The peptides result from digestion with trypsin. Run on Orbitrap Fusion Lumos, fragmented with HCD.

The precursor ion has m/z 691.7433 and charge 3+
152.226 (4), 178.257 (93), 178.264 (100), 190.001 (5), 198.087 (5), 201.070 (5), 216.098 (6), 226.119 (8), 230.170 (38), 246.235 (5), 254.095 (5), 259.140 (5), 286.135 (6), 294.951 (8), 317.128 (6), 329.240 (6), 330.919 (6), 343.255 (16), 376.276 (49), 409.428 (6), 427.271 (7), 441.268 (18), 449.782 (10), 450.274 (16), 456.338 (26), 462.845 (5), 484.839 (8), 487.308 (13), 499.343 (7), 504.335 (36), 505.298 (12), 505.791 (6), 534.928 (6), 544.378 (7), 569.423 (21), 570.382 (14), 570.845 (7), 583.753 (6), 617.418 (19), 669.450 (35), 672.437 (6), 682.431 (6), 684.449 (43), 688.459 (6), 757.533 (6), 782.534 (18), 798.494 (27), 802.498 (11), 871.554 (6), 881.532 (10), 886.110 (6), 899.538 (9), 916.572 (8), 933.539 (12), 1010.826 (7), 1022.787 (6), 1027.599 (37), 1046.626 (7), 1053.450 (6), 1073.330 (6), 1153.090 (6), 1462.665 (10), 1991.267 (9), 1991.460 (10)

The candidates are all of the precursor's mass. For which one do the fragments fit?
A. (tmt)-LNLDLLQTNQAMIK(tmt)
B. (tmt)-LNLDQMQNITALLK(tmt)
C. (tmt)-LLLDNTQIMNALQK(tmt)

Option C, (tmt)-LLLDNTQIMNALQK(tmt). The b and y ion matches total 5 for A, 3 for B and 14 for C.

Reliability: very strong, 99%
Matched peaks: y1 376.276 | y2 504.335 | y3 617.418 | y4 688.459 | y5 802.498 | y6 933.539 | y7 1046.626 | b1 343.255 | b2 456.338 | b3 569.423 | b4 684.449 | b5 798.494 | b6 899.538 | b7 1027.599 | y2-NH3 487.308 | b6-H2O 881.532 | MNA internal 317.128 | tag ion 230.170